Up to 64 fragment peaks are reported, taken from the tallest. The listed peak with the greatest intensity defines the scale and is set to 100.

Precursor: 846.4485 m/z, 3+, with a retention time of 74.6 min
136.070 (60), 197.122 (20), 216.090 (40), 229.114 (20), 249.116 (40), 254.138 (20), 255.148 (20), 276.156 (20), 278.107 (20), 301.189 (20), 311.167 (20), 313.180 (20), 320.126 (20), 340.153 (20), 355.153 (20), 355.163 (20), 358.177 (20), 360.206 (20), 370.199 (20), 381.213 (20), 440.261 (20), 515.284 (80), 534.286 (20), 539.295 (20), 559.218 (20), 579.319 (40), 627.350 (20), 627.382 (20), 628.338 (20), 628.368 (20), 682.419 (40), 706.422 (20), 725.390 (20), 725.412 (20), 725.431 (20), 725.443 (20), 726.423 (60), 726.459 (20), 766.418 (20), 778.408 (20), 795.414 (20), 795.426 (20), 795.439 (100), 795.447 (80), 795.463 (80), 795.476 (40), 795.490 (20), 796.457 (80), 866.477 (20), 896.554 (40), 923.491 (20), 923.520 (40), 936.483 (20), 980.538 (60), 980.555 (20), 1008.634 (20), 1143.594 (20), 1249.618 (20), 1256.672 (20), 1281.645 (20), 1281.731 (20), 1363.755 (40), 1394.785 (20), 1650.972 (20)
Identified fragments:
ion	m/z
y5	627.350
y7 +PA	795.447
y8 +A	866.477
y9 +G	923.520
y10 +G	980.538
y11 +Y	1143.594
y12 +I	1256.672
b4	559.218
b11	1281.645
y7-NH3	778.408
Peptide candidates:
* FTYM(+15.99)TGLRPVVIYGGAPAPNQLR, 90%
Modified residues: oxidation on M4; Intensity explained: 17%; Bonds covered: 8 of 22; Source protein: RNA helicase (CHLRE_10g427700v5, A0A2K3D9L7); Position in protein: 263-285; Protein's organism: Chlamydomonas reinhardtii

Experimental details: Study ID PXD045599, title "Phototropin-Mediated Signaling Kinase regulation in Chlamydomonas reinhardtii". Source organism: Chlamydomonas reinhardtii. The peptides come from proteins digested with trypsin. Acquired on TripleTOF 5600.